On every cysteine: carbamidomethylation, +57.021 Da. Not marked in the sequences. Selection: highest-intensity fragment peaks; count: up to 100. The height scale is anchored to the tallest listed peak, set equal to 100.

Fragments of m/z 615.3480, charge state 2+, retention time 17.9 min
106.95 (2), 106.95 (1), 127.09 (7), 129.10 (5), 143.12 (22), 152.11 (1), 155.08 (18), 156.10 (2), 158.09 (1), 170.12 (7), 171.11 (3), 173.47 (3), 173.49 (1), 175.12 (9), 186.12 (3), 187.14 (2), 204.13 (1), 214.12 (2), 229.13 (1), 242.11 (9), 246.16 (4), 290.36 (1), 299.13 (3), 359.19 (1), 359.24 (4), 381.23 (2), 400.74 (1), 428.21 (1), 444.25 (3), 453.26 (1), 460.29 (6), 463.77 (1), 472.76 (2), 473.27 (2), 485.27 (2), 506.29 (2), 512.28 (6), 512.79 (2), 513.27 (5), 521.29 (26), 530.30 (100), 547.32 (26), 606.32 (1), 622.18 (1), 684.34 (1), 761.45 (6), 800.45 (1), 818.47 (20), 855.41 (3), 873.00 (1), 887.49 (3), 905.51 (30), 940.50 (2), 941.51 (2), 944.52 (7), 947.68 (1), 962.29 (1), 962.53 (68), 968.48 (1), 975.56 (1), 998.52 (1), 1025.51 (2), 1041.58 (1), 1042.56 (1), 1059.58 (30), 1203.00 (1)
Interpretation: GLPGSGK(+86.04)STLAR (confidence 0.90)
PTMs: hydroxyisobutyrylation on K7 | Molecular formula: C52H92N16O18 | Monoisotopic mass: 1228.6775 Da | Share of listed intensity explained: 86% | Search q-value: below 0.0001 | Protein: 2',3'-cyclic-nucleotide 3'-phosphodiesterase (Cnp, P16330) | Observed mass: 1228.681 Da | Residues whose order the peaks leave open: G1-L2
What each peak is: y10++ = 530.30, y9 = 962.53, y10 = 1059.58, y8 = 905.51, y10-H2O++ = 521.29, y5 = 547.32, a2 = 143.12, y7 = 818.47, internal-PG = 155.08, y1 = 175.12, internal-PGS = 242.11, internal-PG-CO = 127.09, y9-H2O = 944.52, y4 = 460.29, y6 = 761.45, internal-PGSGK(+86.04) = 513.27, y2 = 246.16, y3 = 359.24, b2 = 171.11, internal-PGSG = 299.13, y8-H2O++ = 444.25, y8-H2O = 887.49, y6++ = 381.23, y9-H2O++ M+1 = 473.27, y9-H2O++ = 472.76, internal-SGK(+86.04) = 359.19, y8++ = 453.26, y10-NH3 = 1042.56, y2-NH3 = 229.13, y10-H2O = 1041.58, y7-H2O++ = 400.74, y1-NH3 = 158.09

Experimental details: This sample is of Mus musculus origin. Protease for the digest: trypsin. Instrument and fragmentation method: Q Exactive Plus, HCD.